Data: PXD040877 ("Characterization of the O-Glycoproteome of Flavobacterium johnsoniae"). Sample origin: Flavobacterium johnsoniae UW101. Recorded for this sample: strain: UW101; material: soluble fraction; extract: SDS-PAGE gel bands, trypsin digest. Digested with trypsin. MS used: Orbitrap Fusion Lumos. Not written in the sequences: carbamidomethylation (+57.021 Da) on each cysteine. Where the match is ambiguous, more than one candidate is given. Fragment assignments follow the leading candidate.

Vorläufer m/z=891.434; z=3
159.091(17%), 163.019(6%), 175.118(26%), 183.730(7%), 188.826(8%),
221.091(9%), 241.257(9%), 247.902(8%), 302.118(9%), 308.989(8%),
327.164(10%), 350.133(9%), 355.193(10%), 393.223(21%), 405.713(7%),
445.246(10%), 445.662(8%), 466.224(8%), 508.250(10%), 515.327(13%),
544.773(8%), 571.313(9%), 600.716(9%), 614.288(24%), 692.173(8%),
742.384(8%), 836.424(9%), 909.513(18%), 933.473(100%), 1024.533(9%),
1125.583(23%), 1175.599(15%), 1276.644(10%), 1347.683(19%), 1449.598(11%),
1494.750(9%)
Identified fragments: 933.473 [y8], 175.118 [y1], 614.288 [b6], 393.223 [y3], 1347.683 [y12], 159.091 [immonium W], 1175.599 [y10], 1276.644 [y11], 327.164 [internal PTQ], 508.250 [y4], 1494.750 [y13], 836.424 [y7], 742.384 [b7]
Leading candidate: IRGDGDKSWYFATEIPTQVDFAR (almost certain, 99%)
Modified residues: none | Calculated mass: 2671.3031 Da | Intensity explained: 55% | Residues whose order the peaks leave open: I1-D6, S8-Y10, E14-I15, T17-V19, F21-A22